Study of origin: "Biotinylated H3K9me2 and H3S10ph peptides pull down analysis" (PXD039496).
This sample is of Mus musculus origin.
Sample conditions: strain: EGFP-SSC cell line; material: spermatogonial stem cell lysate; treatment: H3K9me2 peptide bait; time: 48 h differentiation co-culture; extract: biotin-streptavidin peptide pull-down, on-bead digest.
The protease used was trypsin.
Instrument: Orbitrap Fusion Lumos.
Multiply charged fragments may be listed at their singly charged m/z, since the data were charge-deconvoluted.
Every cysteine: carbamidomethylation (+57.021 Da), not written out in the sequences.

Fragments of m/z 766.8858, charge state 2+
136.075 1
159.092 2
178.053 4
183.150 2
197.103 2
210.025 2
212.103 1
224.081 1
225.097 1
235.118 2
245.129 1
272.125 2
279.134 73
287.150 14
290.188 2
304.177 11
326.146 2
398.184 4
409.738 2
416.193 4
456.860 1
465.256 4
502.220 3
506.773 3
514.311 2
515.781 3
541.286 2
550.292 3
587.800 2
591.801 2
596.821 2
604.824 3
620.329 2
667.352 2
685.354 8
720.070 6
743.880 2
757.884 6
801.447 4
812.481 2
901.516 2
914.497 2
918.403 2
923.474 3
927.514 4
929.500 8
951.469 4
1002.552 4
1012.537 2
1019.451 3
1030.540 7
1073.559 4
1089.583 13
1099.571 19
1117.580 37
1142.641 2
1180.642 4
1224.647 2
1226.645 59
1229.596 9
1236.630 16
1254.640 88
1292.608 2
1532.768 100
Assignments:
279.134  y2
416.193  y3
918.403  y7
1019.451  y8
1229.596  y10
304.177  b2
514.311  b4
801.447  b6
929.500  b7
465.256  b7²⁺
1030.540  b8
515.781  b8²⁺
1117.580  b9
1254.640  b10
398.184  y3-H2O
287.150  b2-NH3
1012.537  b8-H2O
506.773  b8-H2O²⁺
1099.571  b9-H2O
550.292  b9-H2O²⁺
1236.630  b10-H2O
667.352  b11-H2O²⁺
1002.552  a8
1089.583  a9
1226.645  a10
757.884  precursor-H2O²⁺
1532.768  precursor
197.103  int SH-CO
225.097  int SH
235.118  int HP
326.146  int TSH
136.075  Y immonium
159.092  W immonium
Plausible peptides:
1) FRPLTWQTSHPY (99%)
Chemical formula: C73H101N19O18
Calculated mass: 1531.7572 Da
Intensity explained: 87%
Backbone bonds with an ion: 8 of 11
Protein: MKIAA0187 protein (Bms1, Q6ZQH0)
Position in protein: 247-258
Neutral mass: 1531.757 Da
Termini: one end was not made by the enzyme
Order taken from the database: F1-R2, P3-L4, P11-Y12